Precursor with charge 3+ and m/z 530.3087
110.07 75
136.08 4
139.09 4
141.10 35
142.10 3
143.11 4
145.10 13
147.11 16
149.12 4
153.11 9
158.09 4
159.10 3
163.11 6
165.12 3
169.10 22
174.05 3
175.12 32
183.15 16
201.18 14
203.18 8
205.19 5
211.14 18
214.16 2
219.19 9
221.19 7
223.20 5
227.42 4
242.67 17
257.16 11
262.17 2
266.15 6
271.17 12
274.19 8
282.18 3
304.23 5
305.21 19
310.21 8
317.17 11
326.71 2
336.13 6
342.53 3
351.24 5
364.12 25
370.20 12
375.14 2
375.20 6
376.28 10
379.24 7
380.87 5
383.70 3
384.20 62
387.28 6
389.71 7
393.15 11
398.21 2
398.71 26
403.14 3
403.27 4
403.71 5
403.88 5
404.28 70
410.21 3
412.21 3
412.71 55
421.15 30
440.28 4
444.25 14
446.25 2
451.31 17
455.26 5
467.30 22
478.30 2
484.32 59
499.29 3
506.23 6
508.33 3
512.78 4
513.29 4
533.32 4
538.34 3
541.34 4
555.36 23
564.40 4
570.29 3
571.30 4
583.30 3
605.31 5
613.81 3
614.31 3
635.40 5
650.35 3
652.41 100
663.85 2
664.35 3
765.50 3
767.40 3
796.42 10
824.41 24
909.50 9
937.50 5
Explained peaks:
175.12  y1 +R
274.19  y2 +V
387.28  y3 +I
484.32  y4 +P
242.67  y4^2
555.36  y5 +A
652.41  y6 +P
326.71  y6^2
765.50  y7 +L
404.28  b1 +(+304.21)-V
541.34  b2 +H
271.17  b2^2
767.40  b4 +N(-17.03)E
384.20  b4^2
824.41  b5 +G
412.71  b5^2
937.50  b6 +L
158.09  y1-17
257.16  y2-17
467.30  y4-17
538.34  y5-17
635.40  y6-17
262.17  b2-18^2
375.20  b4-18^2
403.71  b5-18^2
376.28  a1
796.42  a5
909.50  a6
141.10  int PA-28
169.10  int PA
183.15  int LP-28
211.14  int LP
266.15  int PAP
282.18  int LPA
310.21  int PIV
364.12  int HN(-17.03)E
421.15  int HN(-17.03)EG
478.30  int PAPIV
110.07  H immonium
Sequence: (+304.21)-VHN(-17.03)EGLPAPIVR (0.75)
Observed mass: 1587.904 Da

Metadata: Taxon: Capra hircus. The sample: strain: Anhui white goat; material: ovary; itraq mix: prepubertal and pubertal ovaries. The protein sample was treated with trypsin for digestion. MS instrument: Q Exactive HF.